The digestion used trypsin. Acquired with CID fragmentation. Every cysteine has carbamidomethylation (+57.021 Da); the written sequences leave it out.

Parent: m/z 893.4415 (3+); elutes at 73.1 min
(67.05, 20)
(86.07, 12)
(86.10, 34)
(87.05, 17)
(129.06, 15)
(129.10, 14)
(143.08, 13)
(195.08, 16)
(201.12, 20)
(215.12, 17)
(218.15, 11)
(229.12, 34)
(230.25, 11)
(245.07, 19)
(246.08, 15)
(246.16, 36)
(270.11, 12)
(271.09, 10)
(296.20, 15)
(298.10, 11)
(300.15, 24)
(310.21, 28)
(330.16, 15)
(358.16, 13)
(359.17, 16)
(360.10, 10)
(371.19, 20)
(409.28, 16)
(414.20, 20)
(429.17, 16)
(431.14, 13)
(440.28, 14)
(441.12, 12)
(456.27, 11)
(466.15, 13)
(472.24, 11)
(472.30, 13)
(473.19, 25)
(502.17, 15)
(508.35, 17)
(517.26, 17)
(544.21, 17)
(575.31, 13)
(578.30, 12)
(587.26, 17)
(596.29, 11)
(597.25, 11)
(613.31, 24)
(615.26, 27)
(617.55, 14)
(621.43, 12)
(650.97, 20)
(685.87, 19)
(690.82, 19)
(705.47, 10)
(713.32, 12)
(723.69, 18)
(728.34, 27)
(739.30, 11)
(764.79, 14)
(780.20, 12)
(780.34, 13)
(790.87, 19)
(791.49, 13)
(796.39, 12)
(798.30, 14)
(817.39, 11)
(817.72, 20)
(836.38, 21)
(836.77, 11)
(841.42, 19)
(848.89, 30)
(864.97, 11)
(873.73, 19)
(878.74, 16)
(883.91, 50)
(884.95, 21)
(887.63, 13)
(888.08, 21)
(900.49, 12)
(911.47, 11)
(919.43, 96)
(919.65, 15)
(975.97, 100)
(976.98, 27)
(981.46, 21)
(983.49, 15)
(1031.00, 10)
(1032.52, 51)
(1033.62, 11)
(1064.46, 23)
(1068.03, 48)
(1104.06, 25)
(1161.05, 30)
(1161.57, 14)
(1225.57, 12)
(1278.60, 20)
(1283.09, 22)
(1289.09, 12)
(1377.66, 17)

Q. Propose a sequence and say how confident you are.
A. LDEDAALLAADGVAEKDGDAYTIDAR - fairly confident, 90%

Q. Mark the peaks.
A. y2 246.16; y5 575.31; y9 981.46; y15^2 790.87; y17^2 883.91; y18^2 919.43; y19^2 975.97; y20^2 1032.52; y21^2 1068.03; y23^2 1161.05; y24^2 1225.57; y24^3 817.39; y25^2 1283.09; b2 229.12; b3 358.16; b4 473.19; b5 544.21; b6 615.26; b7 728.34; b8 841.42; b10 983.49; b6-H2O 597.25; a2 201.12; a3 330.16; a6 587.26; int. VAE 300.15; int. DED 360.10; int. DAAL 371.19; int. DEDA 431.14; imm. L/I 86.10